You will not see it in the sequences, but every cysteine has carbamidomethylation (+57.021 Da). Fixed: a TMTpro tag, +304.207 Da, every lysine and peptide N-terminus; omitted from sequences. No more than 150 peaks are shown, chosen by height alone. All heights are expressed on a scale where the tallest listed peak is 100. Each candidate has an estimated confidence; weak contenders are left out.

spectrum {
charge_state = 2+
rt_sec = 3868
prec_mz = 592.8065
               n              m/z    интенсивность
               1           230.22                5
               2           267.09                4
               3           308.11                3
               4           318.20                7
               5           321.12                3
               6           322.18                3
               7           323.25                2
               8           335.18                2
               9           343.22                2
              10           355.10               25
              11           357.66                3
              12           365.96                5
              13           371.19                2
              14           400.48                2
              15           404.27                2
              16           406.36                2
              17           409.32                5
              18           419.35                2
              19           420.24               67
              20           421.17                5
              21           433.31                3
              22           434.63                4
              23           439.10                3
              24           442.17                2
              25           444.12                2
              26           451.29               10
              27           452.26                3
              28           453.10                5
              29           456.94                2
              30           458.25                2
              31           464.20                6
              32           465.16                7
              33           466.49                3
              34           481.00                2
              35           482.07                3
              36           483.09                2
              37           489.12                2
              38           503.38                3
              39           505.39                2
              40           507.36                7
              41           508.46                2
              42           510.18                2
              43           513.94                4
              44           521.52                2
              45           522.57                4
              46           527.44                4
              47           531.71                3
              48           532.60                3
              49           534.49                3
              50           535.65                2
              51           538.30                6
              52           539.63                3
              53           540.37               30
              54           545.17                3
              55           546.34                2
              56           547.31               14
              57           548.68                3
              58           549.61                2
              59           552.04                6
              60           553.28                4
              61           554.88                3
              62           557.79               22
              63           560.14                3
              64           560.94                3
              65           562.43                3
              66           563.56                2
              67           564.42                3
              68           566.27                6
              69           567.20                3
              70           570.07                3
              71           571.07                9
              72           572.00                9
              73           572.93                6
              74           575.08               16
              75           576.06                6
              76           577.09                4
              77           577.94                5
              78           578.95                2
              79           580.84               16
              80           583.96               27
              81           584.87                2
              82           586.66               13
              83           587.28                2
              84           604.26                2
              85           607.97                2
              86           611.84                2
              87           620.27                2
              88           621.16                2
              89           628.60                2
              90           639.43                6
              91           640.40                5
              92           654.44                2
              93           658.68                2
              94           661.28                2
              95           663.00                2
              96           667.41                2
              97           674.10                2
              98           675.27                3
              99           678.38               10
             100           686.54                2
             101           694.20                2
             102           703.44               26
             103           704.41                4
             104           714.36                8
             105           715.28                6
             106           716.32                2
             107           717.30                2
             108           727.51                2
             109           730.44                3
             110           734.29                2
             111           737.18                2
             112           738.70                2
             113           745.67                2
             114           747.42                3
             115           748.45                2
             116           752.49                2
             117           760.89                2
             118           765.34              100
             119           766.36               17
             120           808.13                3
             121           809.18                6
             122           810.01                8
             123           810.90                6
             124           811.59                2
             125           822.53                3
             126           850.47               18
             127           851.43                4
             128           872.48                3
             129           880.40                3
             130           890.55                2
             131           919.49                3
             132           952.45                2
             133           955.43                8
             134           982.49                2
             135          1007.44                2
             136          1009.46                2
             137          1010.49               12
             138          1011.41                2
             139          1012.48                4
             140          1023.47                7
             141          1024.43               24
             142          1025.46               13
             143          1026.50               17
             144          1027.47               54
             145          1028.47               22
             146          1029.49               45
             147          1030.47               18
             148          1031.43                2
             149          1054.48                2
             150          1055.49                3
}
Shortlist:
* DSPVFCR: 99%
Modified residues: only the fixed ones; Calculated monoisotopic mass: 1183.5980 Da; Precursor error: +0.3 ppm; Share of listed intensity explained: 30%; Bond coverage: 5 of 6; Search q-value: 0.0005; Protein: Lysine-specific demethylase 3A (KDM3A, Q9Y4C1); Location: 563-569; Order not fixed by the main ion series: P3-V4
Ion assignments:
ion	m/z
b1	420.24
b1 M+1	421.17
y3-H2O	464.20
y3-NH3	465.16
b2	507.36
b2 M+1	508.46
p-H2O++	583.96
y5	678.38
b4	703.44
b4 M+1	704.41
y6	765.34
y6 M+1	766.36
b5	850.47
b5 M+1	851.43
b6	1010.49
b6 M+1	1011.41

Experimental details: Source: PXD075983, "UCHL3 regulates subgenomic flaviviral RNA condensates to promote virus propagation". Species of origin: Homo sapiens. Sample details: strain: HEK293; material: streptavidin pulldown of cell lysate; extract: biotinylated proteins (BASU proximity labelling, streptavidin enrichment); mixed conditions: ZIKV sfRNA-BoxB or control RNA motif, Zika virus or mock infection. Enzyme used for proteolysis: trypsin. Run on Q Exactive HF, fragmented with CID. The fragment scans are low resolution (about ±0.5 m/z).